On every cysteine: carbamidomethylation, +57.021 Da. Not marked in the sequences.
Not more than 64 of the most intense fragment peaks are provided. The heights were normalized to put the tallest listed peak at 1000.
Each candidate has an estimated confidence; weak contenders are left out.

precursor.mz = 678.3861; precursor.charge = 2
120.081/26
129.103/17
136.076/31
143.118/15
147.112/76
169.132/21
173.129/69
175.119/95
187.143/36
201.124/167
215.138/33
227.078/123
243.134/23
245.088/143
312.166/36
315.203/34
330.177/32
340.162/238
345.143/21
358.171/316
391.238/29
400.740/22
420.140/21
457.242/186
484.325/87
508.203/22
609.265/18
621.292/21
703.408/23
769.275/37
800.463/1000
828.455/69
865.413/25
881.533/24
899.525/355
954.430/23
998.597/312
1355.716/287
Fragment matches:
m/z 175.119: y1
m/z 703.408: y7
m/z 800.463: y8
m/z 400.740: y8(2+)
m/z 899.525: y9
m/z 998.597: y10
m/z 245.088: b3
m/z 358.171: b4
m/z 457.242: b5
m/z 881.533: y9-H2O
m/z 227.078: b3-H2O
m/z 340.162: b4-H2O
m/z 330.177: a4
m/z 173.129: internal SI-CO
m/z 187.143: internal TL-CO
m/z 201.124: internal SI
m/z 215.138: internal TL
Rank 1: (+43.01)-GGSIVVPGTGTLVR [40%]
Measured neutral mass: 1354.758 Da

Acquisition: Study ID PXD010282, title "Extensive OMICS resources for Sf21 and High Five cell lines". The study's record names Spodoptera frugiperda and Trichoplusia ni. Sample conditions: strain: High Five; material: cells; extract: tryptic peptides, high pH reversed-phase prefractionated; method: MaxQuant Andromeda peak list, HCD FTMS. The protease used was trypsin. Processing: isotope clusters collapsed and converted to charge 1; other peaks left as measured.